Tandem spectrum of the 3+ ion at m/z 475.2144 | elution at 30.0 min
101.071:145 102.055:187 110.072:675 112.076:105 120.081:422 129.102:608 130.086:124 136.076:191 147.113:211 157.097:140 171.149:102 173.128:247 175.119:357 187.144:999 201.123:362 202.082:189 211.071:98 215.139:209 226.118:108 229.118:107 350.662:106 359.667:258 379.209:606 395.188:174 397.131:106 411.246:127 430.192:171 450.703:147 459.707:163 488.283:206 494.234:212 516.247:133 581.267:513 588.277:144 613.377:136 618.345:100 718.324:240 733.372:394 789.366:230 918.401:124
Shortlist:
  M[Oxidation]TGSLEAHSN[Deamidated]GFR - 99%
Precursor error: +1.1 ppm
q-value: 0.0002
Source protein: FACT complex subunit spt16 (dre4, Q8IRG6)
Taxon: Drosophila melanogaster
Observed mass: 1422.621 Da
Peak annotations:
101.071 145 none
102.055 187 immonium E
110.072 675 immonium H
112.076 105 none
120.081 422 immonium F
129.102 608 none
130.086 124 none
136.076 191 none
147.113 211 none
157.097 140 none
171.149 102 none
173.128 247 internal SL-CO
175.119 357 y1
187.144 999 none
201.123 362 internal SL
202.082 189 none
211.071 98 none
215.139 209 none
226.118 108 none
229.118 107 none
350.662 106 y6-H2O 2+
359.667 258 y6 2+
379.209 606 y3
395.188 174 y7 2+
397.131 106 none
411.246 127 none
430.192 171 none
450.703 147 y8-H2O 2+
459.707 163 y8 2+
488.283 206 none
494.234 212 y4
516.247 133 y9 2+
581.267 513 y5
588.277 144 y11 2+
613.377 136 none
618.345 100 none
718.324 240 y6
733.372 394 none
789.366 230 y7
918.401 124 y8

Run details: Sample species: Drosophila melanogaster. Digestion: trypsin. Measured on Q Exactive (HCD).